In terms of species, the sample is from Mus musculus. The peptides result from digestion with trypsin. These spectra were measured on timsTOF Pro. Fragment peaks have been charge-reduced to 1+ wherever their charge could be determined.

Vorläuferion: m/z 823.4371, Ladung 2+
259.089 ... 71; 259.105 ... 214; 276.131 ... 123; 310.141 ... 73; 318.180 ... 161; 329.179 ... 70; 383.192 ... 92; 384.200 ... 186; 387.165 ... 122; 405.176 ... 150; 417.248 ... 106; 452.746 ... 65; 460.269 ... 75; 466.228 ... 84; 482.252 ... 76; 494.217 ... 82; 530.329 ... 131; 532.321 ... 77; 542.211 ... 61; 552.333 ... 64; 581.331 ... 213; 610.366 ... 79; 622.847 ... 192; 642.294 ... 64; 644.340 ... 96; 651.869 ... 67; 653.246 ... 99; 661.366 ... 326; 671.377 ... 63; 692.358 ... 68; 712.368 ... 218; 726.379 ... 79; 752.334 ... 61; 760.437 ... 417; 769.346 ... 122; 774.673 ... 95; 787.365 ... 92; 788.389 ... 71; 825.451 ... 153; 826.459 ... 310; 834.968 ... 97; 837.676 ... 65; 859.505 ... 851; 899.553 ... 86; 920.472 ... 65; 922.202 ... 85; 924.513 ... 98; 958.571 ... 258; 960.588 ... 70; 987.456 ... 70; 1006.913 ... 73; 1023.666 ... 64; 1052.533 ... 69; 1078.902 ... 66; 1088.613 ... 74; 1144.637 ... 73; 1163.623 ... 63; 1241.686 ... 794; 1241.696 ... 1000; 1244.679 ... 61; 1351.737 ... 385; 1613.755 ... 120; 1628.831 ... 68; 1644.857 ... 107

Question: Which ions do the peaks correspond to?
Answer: 259.105: b2-H2O, 276.131: int. FQ, 318.180: y3, 383.192: int. PGEV, 387.165: b3-H2O, 405.176: b3, 417.248: y4, 530.329: y5, 581.331: int. PGEVVV, 644.340: y6-NH3, 661.366: y6, 760.437: y7, 769.346: b7-H2O, 787.365: b7, 859.505: y8, 958.571: y9, 1144.637: y11, 1241.696: y12, 1351.737: y13-H2O

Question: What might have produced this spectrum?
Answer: EFQPGEVVVMLVGNK
Assignment confidence: very high

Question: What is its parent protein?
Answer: Ras-related protein Rab-17 (Rab17, P35292), residues 119 to 133.

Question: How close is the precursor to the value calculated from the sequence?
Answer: We calculate m/z 823.4345, so the error is +3.1 ppm.